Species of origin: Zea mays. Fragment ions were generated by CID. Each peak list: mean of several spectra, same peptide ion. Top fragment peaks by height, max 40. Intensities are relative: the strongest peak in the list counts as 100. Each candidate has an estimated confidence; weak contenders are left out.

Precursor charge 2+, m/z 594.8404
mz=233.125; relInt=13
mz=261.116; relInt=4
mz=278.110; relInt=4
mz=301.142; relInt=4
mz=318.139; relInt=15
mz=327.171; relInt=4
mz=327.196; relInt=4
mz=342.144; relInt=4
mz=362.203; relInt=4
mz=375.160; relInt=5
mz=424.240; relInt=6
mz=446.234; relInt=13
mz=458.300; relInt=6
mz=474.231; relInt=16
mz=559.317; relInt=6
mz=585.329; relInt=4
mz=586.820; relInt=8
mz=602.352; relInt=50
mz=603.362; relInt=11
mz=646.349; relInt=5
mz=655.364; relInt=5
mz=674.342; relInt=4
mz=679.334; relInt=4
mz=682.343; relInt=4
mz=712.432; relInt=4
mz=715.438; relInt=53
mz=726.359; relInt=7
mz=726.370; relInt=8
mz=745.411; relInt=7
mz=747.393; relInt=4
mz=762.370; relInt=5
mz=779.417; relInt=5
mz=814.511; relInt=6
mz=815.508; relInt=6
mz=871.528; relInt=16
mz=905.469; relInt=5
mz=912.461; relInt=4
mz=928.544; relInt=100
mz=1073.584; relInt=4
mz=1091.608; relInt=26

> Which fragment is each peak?
928.544 → y10
715.438 → y7
602.352 → y6
1091.608 → y11
474.231 → b5
871.528 → y9
318.139 → b3
233.125 → a2
446.234 → a5
603.362 → y6 M+1
458.300 → y4
815.508 → y8 M+1
814.511 → y8
375.160 → b4
646.349 → a7
278.110 → internal-YGG
1073.584 → y11-H2O
261.116 → b2
327.196 → internal-GGVL
585.329 → y6-NH3
674.342 → b7

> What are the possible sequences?
PYGGVLSGIAVR (0.99)

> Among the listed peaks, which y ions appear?
y4, y6, y7, y8, y9, y10 and y11.

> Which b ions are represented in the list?
b2, b3, b4, b5 and b7.

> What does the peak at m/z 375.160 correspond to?
The signal at m/z 375.160 corresponds to b4, namely the first 4 residues (PYGG), charge 1+.